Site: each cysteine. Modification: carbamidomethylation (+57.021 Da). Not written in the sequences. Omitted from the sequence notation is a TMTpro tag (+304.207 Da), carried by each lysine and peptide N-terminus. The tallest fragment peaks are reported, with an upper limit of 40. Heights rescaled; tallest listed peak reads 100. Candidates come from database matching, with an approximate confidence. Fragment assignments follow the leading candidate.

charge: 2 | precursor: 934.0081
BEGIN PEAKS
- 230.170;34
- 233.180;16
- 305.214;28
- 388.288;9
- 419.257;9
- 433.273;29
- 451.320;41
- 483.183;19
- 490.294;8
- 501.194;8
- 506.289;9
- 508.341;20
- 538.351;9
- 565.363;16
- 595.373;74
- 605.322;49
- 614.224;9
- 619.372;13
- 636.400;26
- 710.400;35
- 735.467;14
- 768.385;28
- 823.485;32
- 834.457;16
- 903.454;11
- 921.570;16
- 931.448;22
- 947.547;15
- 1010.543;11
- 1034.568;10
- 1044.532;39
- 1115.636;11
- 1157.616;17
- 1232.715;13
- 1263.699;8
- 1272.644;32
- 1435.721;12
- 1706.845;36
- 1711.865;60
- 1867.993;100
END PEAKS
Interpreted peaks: y1 +K (451.32) | y2 +S (538.35) | y3 +G (595.37) | y4 +N[+0.9840] (710.40) | y5 +I (823.49) | b1 +Q (433.27) | b2 +G (490.29) | b3 +D (605.32) | b4 +Y (768.39) | b5 +Y (931.45) | b6 +I (1044.53) | b7 +I (1157.62) | b8 +N[+0.9840] (1272.64) | a5 (903.45) | cleaved tag (305.21)
Peptide candidates:
#1 QGDYYIIN[+0.9840]GSK 0.99
Modified residues: deamidation on N8
Chemical formula: C72[13C]14H133N15[15N]4O26
Monoisotopic mass: 1866.0020 Da
Error: -0.2 ppm
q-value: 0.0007
Source protein: Short/branched chain specific acyl-CoA dehydrogenase, mitochondrial (ACADSB, A0A9F2PL75)
Protein positions: 196-206
Taxon: Python bivittatus

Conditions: The sample under study is from Python bivittatus. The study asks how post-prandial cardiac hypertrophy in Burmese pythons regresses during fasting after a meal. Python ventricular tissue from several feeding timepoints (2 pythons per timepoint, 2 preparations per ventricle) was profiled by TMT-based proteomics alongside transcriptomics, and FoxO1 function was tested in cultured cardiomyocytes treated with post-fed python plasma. Conditions of this sample: material: heart ventricle tissue; mixed: pooled feeding timepoints (TMT multiplex). Cleaved with trypsin. Which instrument? Q Exactive HF-X. Charge deconvolution was applied to those fragments whose charge was readable.